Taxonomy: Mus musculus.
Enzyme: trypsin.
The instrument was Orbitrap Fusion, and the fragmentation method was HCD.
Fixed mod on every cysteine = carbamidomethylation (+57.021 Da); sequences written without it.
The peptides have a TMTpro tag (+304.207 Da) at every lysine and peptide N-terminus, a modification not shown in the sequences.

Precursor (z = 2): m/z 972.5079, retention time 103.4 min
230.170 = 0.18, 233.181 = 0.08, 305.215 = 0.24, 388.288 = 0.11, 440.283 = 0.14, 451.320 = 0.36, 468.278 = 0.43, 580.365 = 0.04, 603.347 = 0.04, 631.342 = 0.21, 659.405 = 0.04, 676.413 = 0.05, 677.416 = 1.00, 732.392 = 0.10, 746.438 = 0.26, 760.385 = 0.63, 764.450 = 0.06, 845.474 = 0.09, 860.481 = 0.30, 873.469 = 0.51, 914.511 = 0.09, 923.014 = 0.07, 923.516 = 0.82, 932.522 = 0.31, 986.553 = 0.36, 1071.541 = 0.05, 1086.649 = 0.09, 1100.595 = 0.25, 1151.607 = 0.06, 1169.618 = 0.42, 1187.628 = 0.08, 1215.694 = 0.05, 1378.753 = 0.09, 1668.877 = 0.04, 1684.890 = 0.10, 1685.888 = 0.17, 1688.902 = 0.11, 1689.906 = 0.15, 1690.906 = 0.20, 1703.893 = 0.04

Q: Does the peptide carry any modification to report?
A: Yes - phosphorylation on S7.

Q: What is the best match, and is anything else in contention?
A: YYEILNS(ph)PEK 99%

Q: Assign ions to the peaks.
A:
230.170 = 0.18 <?>, 233.181 = 0.08 <?>, 305.215 = 0.24 <whole tag>, 388.288 = 0.11 <?>, 440.283 = 0.14 <a1>, 451.320 = 0.36 <y1>, 468.278 = 0.43 <b1>, 580.365 = 0.04 <y2>, 603.347 = 0.04 <a2>, 631.342 = 0.21 <b2>, 659.405 = 0.04 <y3-18>, 676.413 = 0.05 <?>, 677.416 = 1.00 <y3>, 732.392 = 0.10 <a3>, 746.438 = 0.26 <y4-98>, 760.385 = 0.63 <b3>, 764.450 = 0.06 <?>, 845.474 = 0.09 <a4>, 860.481 = 0.30 <y5-98>, 873.469 = 0.51 <b4>, 914.511 = 0.09 <?>, 923.014 = 0.07 <?>, 923.516 = 0.82 <parent-98^2>, 932.522 = 0.31 <?>, 986.553 = 0.36 <b5>, 1071.541 = 0.05 <y6>, 1086.649 = 0.09 <y7-98>, 1100.595 = 0.25 <b6>, 1151.607 = 0.06 <?>, 1169.618 = 0.42 <b7-98>, 1187.628 = 0.08 <?>, 1215.694 = 0.05 <y8-98>, 1378.753 = 0.09 <y9-98>, 1668.877 = 0.04 <?>, 1684.890 = 0.10 <?>, 1685.888 = 0.17 <?>, 1688.902 = 0.11 <?>, 1689.906 = 0.15 <?>, 1690.906 = 0.20 <?>, 1703.893 = 0.04 <?>